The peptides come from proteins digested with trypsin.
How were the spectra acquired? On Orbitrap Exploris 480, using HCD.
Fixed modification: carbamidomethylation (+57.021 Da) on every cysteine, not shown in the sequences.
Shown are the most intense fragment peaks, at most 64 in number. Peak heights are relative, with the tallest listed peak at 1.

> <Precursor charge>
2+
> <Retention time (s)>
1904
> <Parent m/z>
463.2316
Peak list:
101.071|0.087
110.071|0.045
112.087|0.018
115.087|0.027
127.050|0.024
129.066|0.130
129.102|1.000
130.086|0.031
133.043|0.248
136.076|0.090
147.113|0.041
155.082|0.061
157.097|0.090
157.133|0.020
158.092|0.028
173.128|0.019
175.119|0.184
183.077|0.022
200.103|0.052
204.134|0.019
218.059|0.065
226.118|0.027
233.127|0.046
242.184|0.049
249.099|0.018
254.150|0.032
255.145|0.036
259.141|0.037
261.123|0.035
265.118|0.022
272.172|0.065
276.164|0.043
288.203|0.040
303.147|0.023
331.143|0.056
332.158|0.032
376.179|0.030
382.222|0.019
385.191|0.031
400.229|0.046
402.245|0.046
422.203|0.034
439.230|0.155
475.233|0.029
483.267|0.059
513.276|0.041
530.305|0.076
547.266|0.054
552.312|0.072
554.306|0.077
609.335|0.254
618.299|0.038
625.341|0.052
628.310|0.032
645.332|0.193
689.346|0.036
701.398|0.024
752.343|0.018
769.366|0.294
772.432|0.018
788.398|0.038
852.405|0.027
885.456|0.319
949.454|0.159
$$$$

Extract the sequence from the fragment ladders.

Neutral mass 924.449 Da (precursor m/z 463.2316, 2+).

y series read C-terminus first; origin at water plus a proton (19.018):
y1 175.119: +156.101 = R
y2 276.164: +101.045 = T
y3 439.230: +163.066 = Y
y4 552.312: +113.082 = L/I
y5 609.335: +57.023 = G
y6 769.366: +160.031 = C(+57.02)
The gap from the last y ion to the whole peptide (MH+) is 156.09, which corresponds to possibly R, or G + V

These steps get as far as [156.09 Da]CGLYTR, leaving the gaps open. L is written for L/I.

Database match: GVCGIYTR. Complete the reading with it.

156.09: GV, 156.090 by calculation
Its calculated mass is 924.449 Da, and the precursor gives 924.449.

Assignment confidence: 99%
Identified fragments:
129.102 → a2
769.366 → y6
609.335 → y5
133.043 → imm. C(cam)
175.119 → y1
439.230 → y3
136.076 → imm. Y
157.097 → b2
552.312 → y4
218.059 → int(CG)
331.143 → int(CGI)
276.164 → y2
259.141 → y2-NH3
422.203 → y3-NH3
385.191 → y6++
376.179 → y6-H2O++
158.092 → y1-NH3
265.118 → int(YT)
112.087 → imm. R-NH3
752.343 → y6-NH3
Probable second peptide in the scan: AGALKPYAAM(+15.99)QPR/3 at m/z 463.91, with b2 129.066, b3 200.103, y2 272.172, y3 400.229, y4 547.266, y5 618.299, b7 701.398, b8 772.432, y7 852.405, y8 949.454